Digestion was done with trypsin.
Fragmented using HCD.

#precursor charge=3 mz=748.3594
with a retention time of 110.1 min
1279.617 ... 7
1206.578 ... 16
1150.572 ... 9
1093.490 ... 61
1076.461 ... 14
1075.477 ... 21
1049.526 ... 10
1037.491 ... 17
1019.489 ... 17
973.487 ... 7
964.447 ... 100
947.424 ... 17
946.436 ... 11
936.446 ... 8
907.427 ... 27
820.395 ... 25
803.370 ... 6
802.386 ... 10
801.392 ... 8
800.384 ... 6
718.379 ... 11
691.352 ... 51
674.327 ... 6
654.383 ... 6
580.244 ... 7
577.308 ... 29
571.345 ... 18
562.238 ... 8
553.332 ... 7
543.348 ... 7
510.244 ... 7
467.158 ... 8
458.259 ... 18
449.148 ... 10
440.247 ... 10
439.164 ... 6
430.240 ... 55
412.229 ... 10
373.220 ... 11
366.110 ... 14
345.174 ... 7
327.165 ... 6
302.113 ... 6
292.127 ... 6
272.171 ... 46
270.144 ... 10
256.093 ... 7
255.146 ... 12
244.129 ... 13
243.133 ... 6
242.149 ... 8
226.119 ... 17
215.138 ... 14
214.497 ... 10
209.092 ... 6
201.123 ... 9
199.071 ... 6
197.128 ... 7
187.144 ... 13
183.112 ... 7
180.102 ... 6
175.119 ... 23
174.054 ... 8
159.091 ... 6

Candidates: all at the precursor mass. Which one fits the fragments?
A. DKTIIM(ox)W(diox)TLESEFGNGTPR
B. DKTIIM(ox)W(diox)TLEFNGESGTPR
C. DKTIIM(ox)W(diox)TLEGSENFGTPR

C (DKTIIM(ox)W(diox)TLEGSENFGTPR). Matching the b and y ions to the spectrum gives 17 for A, 17 for B and 20 for C.

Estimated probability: 90%
Fragment annotation: 159.091 -> imm. W, 175.119 -> y1, 187.144 -> internal TI-CO, 197.128 -> internal TI-H2O, 215.138 -> internal TI, 226.119 -> b2-H2O, 243.133 -> internal LE, 244.129 -> b2, 255.146 -> y2-NH3, 272.171 -> y2, 327.165 -> b3-H2O, 345.174 -> b3, 366.110 -> internal M(ox)W(diox), 373.220 -> y3, 412.229 -> y4-H2O, 430.240 -> y4, 440.247 -> b4-H2O, 449.148 -> internal M(ox)W(diox)T-H2O, 458.259 -> b4, 467.158 -> internal M(ox)W(diox)T, 510.244 -> b8-H2O(2+), 543.348 -> a5, 553.332 -> b5-H2O, 571.345 -> b5, 577.308 -> y5, 580.244 -> internal IM(ox)W(diox)T, 654.383 -> b6-CH4SO, 674.327 -> y6-NH3, 691.352 -> y6, 718.379 -> b6, 802.386 -> y7-H2O, 803.370 -> y7-NH3, 820.395 -> y7, 907.427 -> y8, 936.446 -> b7, 946.436 -> y9-H2O, 947.424 -> y9-NH3, 964.447 -> y9, 1019.489 -> b8-H2O, 1037.491 -> b8, 1075.477 -> y10-H2O, 1076.461 -> y10-NH3, 1093.490 -> y10, 1150.572 -> b9, 1206.578 -> y11, 1279.617 -> b10